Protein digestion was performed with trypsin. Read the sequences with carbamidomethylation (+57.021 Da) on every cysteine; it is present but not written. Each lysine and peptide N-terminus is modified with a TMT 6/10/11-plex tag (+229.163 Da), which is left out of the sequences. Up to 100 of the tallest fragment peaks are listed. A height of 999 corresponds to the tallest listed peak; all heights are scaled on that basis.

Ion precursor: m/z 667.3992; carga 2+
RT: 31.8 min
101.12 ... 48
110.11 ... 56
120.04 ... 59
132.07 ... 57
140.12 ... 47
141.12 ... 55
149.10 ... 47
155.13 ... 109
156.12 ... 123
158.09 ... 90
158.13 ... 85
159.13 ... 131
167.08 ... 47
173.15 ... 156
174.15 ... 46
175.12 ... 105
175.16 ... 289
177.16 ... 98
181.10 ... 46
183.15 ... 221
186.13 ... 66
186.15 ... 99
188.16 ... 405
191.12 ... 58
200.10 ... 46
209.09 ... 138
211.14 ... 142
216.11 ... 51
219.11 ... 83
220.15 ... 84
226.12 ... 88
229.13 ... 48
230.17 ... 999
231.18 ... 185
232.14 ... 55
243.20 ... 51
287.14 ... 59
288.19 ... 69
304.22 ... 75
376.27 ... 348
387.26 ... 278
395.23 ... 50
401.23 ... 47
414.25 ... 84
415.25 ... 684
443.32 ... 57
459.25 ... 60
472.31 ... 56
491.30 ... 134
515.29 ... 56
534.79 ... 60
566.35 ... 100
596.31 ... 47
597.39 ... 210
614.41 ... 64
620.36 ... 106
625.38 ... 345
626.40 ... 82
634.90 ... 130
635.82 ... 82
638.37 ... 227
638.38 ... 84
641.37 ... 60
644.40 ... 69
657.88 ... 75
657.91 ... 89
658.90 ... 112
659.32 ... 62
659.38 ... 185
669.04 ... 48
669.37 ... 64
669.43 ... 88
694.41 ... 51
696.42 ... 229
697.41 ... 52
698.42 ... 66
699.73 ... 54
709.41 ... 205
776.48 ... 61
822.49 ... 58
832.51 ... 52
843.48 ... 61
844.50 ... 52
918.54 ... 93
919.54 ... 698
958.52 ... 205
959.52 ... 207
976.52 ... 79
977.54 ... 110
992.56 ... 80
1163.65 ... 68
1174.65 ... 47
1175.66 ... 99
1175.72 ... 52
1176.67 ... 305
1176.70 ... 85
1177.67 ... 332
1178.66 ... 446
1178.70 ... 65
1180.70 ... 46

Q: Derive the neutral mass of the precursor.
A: That works out to 1332.784 Da: (m/z − 1.00728) × 2.

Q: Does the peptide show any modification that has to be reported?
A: No, there is none to report.

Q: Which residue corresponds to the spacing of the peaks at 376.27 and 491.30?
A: Measured gap 115.03 versus residue mass 115.03: a match to aspartate (D).

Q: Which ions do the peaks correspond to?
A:
376.27	y1
491.30	y2
638.37	y3
709.41	y4
822.49	y5
919.54	y6
415.25	b2
625.38	b4
696.42	b5
958.52	b7
620.36	y3-H2O
515.29	y7-H2O++
387.26	a2
597.39	a4
230.17	cleaved tag
959.52	b7 13C

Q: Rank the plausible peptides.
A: {"GQPLAFDK": "99%"}

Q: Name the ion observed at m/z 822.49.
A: The annotation at m/z 822.49 is y5, which stands for the last 5 residues (LAFDK), charge 1+.

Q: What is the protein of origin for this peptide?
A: Arginine biosynthesis bifunctional protein ArgJ beta chain (HaLaN_02922, A0A699YD62, Haematococcus lacustris), residues 274 to 281.

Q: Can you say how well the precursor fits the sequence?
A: The theoretical m/z is 667.3976, which gives an error of +2.3 ppm.